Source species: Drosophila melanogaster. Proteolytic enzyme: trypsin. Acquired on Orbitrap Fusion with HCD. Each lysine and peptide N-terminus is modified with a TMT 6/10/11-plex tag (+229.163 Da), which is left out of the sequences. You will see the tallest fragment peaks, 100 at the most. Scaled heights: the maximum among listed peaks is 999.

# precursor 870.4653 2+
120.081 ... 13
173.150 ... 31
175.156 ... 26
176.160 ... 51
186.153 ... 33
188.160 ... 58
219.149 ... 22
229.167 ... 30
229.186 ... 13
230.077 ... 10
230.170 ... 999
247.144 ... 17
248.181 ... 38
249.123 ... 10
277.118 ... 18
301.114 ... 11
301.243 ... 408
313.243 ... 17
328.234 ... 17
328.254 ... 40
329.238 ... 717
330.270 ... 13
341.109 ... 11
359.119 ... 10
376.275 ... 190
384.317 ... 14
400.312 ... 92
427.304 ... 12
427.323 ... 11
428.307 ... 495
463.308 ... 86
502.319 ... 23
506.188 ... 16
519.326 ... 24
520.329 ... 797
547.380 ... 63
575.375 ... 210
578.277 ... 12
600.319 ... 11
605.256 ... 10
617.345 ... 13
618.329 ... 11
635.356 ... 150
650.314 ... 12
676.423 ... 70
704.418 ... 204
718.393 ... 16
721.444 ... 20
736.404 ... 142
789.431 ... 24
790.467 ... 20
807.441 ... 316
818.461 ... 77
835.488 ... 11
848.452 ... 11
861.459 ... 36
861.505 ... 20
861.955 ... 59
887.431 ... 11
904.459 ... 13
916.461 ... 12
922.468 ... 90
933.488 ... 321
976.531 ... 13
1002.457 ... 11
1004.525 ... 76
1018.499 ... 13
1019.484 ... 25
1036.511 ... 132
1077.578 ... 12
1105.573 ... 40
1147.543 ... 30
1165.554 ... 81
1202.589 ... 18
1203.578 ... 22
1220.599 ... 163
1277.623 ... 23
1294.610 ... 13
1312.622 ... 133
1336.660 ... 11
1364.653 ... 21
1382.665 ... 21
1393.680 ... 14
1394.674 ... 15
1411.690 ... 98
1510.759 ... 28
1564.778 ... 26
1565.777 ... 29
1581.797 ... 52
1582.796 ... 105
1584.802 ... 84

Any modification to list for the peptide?
None to report.

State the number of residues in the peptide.
12 residues in total.

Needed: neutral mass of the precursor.
Applying (m/z − 1.00728) × 2 yields 1738.916 Da.

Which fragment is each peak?
intact tag (230.170), y3 (520.329), b1 (329.238), b2 (428.307), a1 (301.243), b6 (933.488), y6 (807.441), b3 (575.375), b4 (704.418), y1 (376.275), b9 (1220.599), y4 (635.356), y5 (736.404), y10 (1312.622), y8 (1036.511), y11 (1411.690), a2 (400.312), y7 (922.468), y2 (463.308), y9 (1165.554), b5 (818.461), b7 (1004.525), a4 (676.423), a3 (547.380), p-NH3^2 (861.955), b8 (1105.573), p-H2O^2 (861.459), y9-H2O (1147.543), y8-NH3 (1019.484), y6-H2O (789.431), y3-H2O (502.319), b10 (1277.623), b9-NH3 (1203.578), int(VF-CO) (219.149), b11 (1364.653), a5 (790.467), b9-H2O (1202.589), int(FE) (277.118), int(VF) (247.144), int(FEND) (506.188), y5-H2O (718.393), y11-NH3 (1394.674), y11-H2O (1393.680), y8-H2O (1018.499), y10-H2O (1294.610), imm(F) (120.081), y7-H2O (904.459), y4-H2O (617.345), a7 (976.531), b6-NH3 (916.461), a8 (1077.578), int(END-H2O) (341.109), a11 (1336.660), y4-NH3 (618.329), int(NDA) (301.114), int(FE-CO) (249.123), int(ND) (230.077), int(END) (359.119)

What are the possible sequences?
VVFENDATDGSK, 99%

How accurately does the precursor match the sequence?
Computed m/z 870.4644, giving +1.0 ppm error.

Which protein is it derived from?
Cytoplasmic aconitate hydratase (C7LA95), residues 225 to 236; number of other genes with the same peptide: 1.

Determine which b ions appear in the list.
b1, b2, b3, b4, b5, b6, b7, b8, b9, b10 and b11.